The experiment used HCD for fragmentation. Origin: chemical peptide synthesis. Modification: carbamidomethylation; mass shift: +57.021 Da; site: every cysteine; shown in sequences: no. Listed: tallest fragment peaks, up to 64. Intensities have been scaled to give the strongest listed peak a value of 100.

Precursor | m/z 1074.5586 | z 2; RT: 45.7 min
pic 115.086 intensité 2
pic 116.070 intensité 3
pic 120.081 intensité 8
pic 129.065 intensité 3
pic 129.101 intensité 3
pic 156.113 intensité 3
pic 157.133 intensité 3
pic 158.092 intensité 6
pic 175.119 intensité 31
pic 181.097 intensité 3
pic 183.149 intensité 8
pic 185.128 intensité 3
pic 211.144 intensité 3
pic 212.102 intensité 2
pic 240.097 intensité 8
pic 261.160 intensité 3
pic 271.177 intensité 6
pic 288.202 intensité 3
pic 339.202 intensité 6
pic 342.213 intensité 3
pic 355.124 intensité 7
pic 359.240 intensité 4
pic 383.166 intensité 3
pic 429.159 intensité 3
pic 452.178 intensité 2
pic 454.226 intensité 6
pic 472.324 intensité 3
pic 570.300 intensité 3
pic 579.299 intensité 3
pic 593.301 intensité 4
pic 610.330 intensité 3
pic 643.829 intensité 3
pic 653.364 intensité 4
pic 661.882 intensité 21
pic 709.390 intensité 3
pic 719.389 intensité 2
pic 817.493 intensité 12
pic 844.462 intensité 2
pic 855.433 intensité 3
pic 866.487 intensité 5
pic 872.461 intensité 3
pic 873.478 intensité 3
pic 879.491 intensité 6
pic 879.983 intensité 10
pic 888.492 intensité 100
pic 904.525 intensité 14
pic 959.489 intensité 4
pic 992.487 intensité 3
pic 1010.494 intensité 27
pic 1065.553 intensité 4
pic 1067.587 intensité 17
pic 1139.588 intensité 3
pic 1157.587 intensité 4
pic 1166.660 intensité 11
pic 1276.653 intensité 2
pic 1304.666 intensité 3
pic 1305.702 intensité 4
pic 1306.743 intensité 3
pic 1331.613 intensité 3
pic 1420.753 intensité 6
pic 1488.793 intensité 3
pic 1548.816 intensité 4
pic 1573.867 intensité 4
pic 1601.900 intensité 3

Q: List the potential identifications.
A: EQDPLQDRVYSPTFLALR
Certainty: near certain, 99%

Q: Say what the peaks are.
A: 175.119 -> y1; 288.202 -> y2; 359.240 -> y3; 472.324 -> y4; 817.493 -> y7; 904.525 -> y8; 1067.587 -> y9; 1166.660 -> y10; 661.882 -> y11 2+; 719.389 -> y12 2+; 888.492 -> y15 2+; 1331.613 -> b11; 158.092 -> y1-NH3; 271.177 -> y2-NH3; 342.213 -> y3-NH3; 653.364 -> y11-NH3 2+; 1420.753 -> y12-NH3; 1548.816 -> y13-NH3; 879.491 -> y15-H2O 2+; 879.983 -> y15-NH3 2+; 240.097 -> b2-H2O; 355.124 -> b3-H2O; 452.178 -> b4-H2O; 1065.553 -> precursor-H2O 2+; 157.133 -> int. LA-CO; 183.149 -> int. PL-CO; 185.128 -> int. LA; 211.144 -> int. PL; 261.160 -> int. FL; 339.202 -> int. PLQ; 454.226 -> int. QDPL; 610.330 -> int. PLQDR; 120.081 -> imm(F)